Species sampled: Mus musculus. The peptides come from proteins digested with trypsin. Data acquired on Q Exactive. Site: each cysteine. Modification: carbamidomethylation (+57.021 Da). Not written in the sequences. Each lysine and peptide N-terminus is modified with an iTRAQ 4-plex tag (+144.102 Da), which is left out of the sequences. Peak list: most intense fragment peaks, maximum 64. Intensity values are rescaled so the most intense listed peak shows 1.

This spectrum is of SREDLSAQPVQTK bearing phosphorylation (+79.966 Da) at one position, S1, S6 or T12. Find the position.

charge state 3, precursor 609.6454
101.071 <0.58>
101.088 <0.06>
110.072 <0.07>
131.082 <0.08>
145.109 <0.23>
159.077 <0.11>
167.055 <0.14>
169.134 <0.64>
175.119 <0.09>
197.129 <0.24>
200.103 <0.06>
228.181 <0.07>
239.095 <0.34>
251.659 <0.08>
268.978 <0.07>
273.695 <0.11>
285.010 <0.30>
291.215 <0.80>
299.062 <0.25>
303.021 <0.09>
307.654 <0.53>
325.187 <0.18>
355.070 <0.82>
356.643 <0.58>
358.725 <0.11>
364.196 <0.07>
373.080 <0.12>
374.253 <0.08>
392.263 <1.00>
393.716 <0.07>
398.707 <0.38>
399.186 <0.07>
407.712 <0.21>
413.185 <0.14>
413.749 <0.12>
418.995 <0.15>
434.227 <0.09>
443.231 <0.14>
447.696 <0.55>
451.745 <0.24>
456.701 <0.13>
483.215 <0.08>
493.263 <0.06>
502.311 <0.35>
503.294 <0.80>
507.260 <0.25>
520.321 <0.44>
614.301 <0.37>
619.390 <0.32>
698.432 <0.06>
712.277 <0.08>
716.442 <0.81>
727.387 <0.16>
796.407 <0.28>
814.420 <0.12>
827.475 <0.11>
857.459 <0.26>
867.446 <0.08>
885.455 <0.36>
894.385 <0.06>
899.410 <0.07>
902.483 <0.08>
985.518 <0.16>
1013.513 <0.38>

Localized to S1: S[+79.9663]REDLSAQPVQTK. The modification must be on S1, not on S6, to fit b4 2+ at 356.643, b5 2+ at 413.185 and b4 at 712.277. The assignment to S1 agrees with b4 2+ at 356.643, y2 at 392.263 and y5 at 716.442, while the assignment to T12 does not.

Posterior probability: 99%
Ion assignments:
  101.071 Q immonium
  131.082 int(SA-CO)
  145.109 intact tag
  159.077 int(SA)
  169.134 int(PV-CO)
  197.129 int(PV)
  200.103 int(AQ)
  251.659 y3-H2O 2+
  291.215 y1
  307.654 b4-H3PO4 2+
  325.187 int(QPV)
  356.643 b4 2+
  358.725 y5 2+
  364.196 b5-H3PO4 2+
  374.253 y2-H2O
  392.263 y2
  407.712 b6-H3PO4 2+
  413.185 b5 2+
  413.749 y6-H2O 2+
  443.231 b7-H3PO4 2+
  447.696 b6-H2O 2+
  456.701 b6 2+
  483.215 b7-H2O 2+
  502.311 y3-H2O
  503.294 y3-NH3
  507.260 b8-H3PO4 2+
  520.321 y3
  614.301 b4-H3PO4
  619.390 y4
  698.432 y5-H2O
  712.277 b4
  716.442 y5
  727.387 b5-H3PO4
  814.420 b6-H3PO4
  827.475 y6-NH3
  885.455 b7-H3PO4
  894.385 b6-H2O
  1013.513 b8-H3PO4